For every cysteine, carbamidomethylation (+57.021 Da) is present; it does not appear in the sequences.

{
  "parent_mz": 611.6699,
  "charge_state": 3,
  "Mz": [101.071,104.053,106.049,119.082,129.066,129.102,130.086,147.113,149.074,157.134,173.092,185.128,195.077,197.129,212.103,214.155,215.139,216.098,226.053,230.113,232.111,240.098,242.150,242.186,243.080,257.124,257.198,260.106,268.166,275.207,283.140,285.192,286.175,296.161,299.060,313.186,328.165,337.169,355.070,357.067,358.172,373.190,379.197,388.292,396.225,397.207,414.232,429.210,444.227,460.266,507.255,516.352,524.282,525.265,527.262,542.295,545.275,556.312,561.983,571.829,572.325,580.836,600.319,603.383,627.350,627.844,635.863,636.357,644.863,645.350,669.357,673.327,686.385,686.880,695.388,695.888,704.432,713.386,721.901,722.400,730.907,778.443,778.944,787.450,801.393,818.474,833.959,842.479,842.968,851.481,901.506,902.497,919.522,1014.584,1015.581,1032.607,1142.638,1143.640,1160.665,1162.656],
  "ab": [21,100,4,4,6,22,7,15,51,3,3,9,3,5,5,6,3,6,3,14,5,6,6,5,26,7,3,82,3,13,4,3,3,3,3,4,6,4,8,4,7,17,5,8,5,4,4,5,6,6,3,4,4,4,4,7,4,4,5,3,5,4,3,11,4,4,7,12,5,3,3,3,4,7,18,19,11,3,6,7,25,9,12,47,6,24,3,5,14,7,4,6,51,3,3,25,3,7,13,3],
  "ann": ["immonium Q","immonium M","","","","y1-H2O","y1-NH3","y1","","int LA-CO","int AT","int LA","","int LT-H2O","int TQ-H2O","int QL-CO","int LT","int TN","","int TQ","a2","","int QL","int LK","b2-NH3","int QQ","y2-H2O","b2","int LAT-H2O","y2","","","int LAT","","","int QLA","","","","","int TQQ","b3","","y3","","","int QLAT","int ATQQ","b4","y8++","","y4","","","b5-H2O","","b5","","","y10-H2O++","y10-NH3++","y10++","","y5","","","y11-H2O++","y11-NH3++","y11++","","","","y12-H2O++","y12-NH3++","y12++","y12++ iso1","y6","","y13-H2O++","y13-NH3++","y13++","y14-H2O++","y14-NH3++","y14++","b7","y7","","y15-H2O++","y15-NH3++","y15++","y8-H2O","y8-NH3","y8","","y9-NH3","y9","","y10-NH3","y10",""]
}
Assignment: MQLATQQLTNTSQLKK
Estimated probability: 99%
Modified residues: none; Precursor mass error: +2.9 ppm; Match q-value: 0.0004; From protein: Large ribosomal subunit protein uL29 (rpmC, Q2SU35); Organism: Burkholderia thailandensis; Residues the ladder does not order: none

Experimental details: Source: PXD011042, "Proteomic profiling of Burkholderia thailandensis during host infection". The study's record names Homo sapiens and Burkholderia thailandensis. Click reaction with biotin-alkyne and streptavidin enrichment; short SDS-PAGE lane cut into 10 bands, in-gel trypsin digestion; nanoLC C18 coupled to Q Exactive, data-dependent top-15, label-free spectral counting. The sample: extract: total lysate (input); fraction: gel band 10. Proteins were digested with trypsin. Recorded on Q Exactive.